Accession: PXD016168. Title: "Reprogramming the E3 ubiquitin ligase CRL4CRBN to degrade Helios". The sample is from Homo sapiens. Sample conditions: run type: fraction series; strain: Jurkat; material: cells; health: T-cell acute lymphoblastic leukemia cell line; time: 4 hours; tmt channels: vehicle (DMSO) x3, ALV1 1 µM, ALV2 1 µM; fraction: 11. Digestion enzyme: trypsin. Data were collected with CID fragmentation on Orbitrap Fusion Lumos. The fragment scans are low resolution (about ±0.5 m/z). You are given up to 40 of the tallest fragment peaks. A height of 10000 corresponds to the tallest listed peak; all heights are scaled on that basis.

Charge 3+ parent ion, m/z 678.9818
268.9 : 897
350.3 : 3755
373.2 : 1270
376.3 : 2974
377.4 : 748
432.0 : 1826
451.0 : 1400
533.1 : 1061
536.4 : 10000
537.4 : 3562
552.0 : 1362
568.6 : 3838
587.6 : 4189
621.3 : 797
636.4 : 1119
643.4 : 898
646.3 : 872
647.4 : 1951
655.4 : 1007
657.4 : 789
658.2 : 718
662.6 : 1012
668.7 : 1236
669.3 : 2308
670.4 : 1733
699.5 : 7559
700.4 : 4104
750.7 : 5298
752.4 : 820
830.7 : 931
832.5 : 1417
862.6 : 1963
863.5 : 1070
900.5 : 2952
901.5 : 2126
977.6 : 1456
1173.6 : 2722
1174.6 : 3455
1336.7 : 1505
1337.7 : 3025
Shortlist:
1. C[+57.0215]VIC[+57.0215]GGPGVSDAYYC[+57.0215]K[+229.1629], probability 0.99
Modified residues: carbamidomethylation on C1, carbamidomethylation on C4, carbamidomethylation on C15 and a TMT 6/10/11-plex tag on K16; Elemental formula: C84[13C]4H136N21[15N]O27S3; Calculated mass: 2033.9212 Da; Mass error: +1.2 ppm; Matched intensity: 75%; Bonds covered: 9 of 15; Organism: Homo sapiens; Stretches of unproven order: C1-I3, C4-G6, G8-V9, S10-D11
Peak identities: y2 (536.4), y3 (699.5), b14^2+ (750.7), b12^2+ (587.6), y3 M+1 (700.4), y7^2+ (568.6), y3^2+ (350.3), y2 M+1 (537.4), y1 (376.3), b9 (900.5), b12 (1173.6), b9 M+1 (901.5), y4 (862.6), b6 (647.4), y4^2+ (432.0), b13 (1336.7), b9^2+ (451.0), b11^2+ (552.0), b3 (373.2), y4 M+1 (863.5), b15^2+ (830.7), y2^2+ (268.9), y9^2+ (646.3), y1 M+1 (377.4)